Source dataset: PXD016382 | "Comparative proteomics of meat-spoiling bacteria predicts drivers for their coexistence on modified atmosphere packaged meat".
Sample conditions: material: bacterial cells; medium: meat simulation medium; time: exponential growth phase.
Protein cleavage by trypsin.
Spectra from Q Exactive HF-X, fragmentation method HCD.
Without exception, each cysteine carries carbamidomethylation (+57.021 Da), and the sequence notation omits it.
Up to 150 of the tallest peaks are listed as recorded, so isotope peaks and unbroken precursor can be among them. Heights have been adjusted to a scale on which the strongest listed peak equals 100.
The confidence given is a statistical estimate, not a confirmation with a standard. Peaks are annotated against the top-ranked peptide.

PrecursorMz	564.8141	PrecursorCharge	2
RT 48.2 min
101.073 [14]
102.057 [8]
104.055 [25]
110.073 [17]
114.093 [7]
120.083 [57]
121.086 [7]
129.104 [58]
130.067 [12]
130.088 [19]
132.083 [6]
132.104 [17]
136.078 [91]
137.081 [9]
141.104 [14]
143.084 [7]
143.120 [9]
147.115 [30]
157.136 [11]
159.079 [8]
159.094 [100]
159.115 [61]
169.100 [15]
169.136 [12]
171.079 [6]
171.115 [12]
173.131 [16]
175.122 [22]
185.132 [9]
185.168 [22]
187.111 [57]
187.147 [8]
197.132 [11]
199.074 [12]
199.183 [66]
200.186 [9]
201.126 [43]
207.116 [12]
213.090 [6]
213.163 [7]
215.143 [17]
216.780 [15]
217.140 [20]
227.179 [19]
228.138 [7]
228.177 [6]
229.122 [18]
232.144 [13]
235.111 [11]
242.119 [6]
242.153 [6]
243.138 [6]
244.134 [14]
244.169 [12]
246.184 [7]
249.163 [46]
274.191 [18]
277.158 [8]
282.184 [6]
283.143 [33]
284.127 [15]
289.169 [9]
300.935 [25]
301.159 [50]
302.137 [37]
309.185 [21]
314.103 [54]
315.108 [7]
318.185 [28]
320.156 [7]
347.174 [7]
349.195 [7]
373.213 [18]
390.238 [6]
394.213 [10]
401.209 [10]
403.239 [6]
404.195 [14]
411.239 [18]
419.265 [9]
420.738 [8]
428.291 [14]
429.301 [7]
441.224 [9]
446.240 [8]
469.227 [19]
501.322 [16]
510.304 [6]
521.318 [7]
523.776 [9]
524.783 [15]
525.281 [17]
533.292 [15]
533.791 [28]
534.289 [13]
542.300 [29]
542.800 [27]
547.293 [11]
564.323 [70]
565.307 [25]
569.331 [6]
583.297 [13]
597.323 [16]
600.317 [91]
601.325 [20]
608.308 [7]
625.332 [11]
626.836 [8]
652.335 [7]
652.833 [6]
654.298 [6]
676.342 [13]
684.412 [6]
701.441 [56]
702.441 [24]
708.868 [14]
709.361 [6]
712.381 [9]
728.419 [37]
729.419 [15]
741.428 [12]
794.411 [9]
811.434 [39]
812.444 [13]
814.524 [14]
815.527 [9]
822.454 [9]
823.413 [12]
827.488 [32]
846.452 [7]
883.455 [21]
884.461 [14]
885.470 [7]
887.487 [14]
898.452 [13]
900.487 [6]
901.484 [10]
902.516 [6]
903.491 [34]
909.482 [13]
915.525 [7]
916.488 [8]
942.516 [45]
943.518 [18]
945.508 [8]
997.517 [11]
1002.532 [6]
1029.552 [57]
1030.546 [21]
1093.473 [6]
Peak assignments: 159.094 (immonium W); 600.317 (y(5)); 159.115 (a(2)); 187.111 (b(2)); 1029.552 (y(9)); 942.516 (y(8)); 811.434 (b(8)); 728.419 (y(6)); 302.137 (b(3)); 283.143 (PGQ internal); 827.488 (y(7)); 318.185 (y(2)); 1030.546 (y(9) M+1); 601.325 (y(5) M+1); 469.227 (PGQW internal); 943.518 (y(8) M+1); 411.239 (KPGQ internal); 373.213 (a(4)); 132.104 (y(1)); 169.100 (b(2)-H2O); 729.419 (y(6) M+1); 284.127 (b(3)-H2O); 101.073 (immonium Q); 812.444 (b(8) M+1); 583.297 (y(5)-NH3); 997.517 (b(9)); 401.209 (b(4)); 794.411 (b(8)-NH3); 446.240 (y(3)); 114.093 (y(1)-H2O)
Leading candidate: VSDVKPGQWL (prob. 0.70) / VSDVKPGQWI (prob. 0.30)
The sequence fits with Ile and with Leu.